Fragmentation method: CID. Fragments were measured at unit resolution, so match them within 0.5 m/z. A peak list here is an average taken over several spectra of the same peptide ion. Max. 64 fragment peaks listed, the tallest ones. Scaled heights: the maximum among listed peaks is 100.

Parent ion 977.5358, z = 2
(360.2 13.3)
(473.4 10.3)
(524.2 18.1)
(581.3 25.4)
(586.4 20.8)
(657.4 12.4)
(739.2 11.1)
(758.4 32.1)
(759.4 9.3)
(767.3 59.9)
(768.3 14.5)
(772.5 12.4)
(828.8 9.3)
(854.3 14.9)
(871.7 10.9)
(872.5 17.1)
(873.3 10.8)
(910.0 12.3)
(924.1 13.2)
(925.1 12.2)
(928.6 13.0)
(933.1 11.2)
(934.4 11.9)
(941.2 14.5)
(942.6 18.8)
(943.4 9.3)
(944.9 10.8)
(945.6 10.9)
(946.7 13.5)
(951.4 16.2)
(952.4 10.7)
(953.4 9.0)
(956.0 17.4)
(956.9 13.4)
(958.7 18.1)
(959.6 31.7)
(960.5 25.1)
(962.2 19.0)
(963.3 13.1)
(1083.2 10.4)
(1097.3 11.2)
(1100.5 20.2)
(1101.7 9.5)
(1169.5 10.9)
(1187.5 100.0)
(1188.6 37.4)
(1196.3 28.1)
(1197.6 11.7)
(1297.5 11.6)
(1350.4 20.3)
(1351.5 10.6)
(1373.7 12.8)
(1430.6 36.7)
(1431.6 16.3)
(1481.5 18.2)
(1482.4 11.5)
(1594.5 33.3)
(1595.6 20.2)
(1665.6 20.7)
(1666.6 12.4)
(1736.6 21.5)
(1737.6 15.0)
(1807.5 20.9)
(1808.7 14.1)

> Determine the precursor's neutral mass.
1953.057 Da, from (m/z − 1.00728) × 2.

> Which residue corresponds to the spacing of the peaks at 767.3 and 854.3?
gap=87.0; residue=serine (S); residue mass=87.0

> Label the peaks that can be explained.
360.2 y4; 473.4 y5; 586.4 y6; 657.4 y7; 758.4 y8; 928.6 y10; 1100.5 y12; 1187.5 y13; 1373.7 y14; 1430.6 y15; 772.5 y16(2+); 828.8 y17(2+); 872.5 y18(2+); 524.2 b5; 581.3 b6; 767.3 b7; 854.3 b8; 1083.2 b11; 1196.3 b12; 1297.5 b13; 1481.5 b15; 1594.5 b16; 1665.6 b17; 1736.6 b18; 1169.5 y13-H2O; 951.4 b9-H2O; 1350.4 b14-H2O; 739.2 a7; 941.2 a9; 759.4 y8 M+1; 768.3 b7 M+1; 1101.7 y12 M+1; 1188.6 y13 M+1; 1431.6 y15 M+1; 1482.4 b15 M+1; 1595.6 b16 M+1; 1666.6 b17 M+1; 1737.6 b18 M+1

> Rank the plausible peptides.
- Q(pyro)VSLLGWSDGGITALIAAAK [99%]